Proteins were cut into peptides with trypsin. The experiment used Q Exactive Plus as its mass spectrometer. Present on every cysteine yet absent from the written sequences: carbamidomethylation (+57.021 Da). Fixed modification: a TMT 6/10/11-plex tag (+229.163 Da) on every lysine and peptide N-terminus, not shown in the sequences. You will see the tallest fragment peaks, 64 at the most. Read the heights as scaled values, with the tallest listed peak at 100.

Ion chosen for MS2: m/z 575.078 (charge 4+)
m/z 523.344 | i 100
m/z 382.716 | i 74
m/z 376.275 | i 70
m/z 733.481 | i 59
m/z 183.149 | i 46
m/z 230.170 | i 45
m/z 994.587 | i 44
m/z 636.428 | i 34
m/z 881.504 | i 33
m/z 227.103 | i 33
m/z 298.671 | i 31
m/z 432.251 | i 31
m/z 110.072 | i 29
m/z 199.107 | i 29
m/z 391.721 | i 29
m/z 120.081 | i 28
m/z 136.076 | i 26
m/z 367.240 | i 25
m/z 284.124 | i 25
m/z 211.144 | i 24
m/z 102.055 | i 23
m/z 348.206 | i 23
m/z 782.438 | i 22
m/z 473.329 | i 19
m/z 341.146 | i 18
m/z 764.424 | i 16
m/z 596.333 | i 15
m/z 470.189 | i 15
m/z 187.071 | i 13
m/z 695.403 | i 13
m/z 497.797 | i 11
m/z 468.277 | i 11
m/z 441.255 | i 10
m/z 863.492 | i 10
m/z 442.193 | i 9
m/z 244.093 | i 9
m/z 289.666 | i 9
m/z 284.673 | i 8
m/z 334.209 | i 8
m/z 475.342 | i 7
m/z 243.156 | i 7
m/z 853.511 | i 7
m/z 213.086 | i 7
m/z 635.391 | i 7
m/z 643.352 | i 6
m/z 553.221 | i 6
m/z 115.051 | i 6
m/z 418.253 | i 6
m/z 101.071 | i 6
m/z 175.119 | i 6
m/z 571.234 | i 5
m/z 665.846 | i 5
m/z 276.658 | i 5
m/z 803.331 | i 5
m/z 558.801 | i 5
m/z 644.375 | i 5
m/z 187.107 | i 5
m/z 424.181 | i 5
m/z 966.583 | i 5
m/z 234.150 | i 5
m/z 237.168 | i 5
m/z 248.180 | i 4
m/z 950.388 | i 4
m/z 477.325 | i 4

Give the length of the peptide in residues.
It contains 17 residues.

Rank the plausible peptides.
HTQVSVLPEGGETPLFK
Estimated probability: 0.99

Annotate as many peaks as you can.
101.07 [Imm-Q], 102.06 [Imm-E], 110.07 [Imm-H], 115.05 [internal GG], 120.08 [Imm-F], 183.15 [internal LP-CO], 187.07 [internal EG], 187.11 [internal VS], 199.11 [internal TP], 211.14 [internal LP], 227.10 [internal PE], 230.17 [cleaved tag], 244.09 [internal EGG], 284.12 [internal PEG], 289.67 [b3-H2O++], 298.67 [b3++], 341.15 [internal PEGG], 348.21 [b4++], 367.24 [y4++], 376.28 [y1+], 382.72 [b5-H2O++], 391.72 [b5++], 432.25 [b6-H2O++], 441.26 [b6++], 468.28 [b2+], 470.19 [internal PEGGE], 497.80 [b7++], 523.34 [y2+], 571.23 [internal PEGGET], 596.33 [b3+], 636.43 [y3+], 643.35 [y10-H2O++], 695.40 [b4+], 733.48 [y4+], 764.42 [b5-H2O+], 782.44 [b5+], 853.51 [a6+], 863.49 [b6-H2O+], 881.50 [b6+], 994.59 [b7+]

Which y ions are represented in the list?
y1, y2, y3 and y4.

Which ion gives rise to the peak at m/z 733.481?
m/z 733.481 corresponds to y4+, i.e. the last 4 residues (PLFK), charge 1+.

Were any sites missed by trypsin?
No missed cleavages.

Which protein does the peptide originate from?
Gelsolin (GSN, A0A8I3P0N3), residues 463 to 479.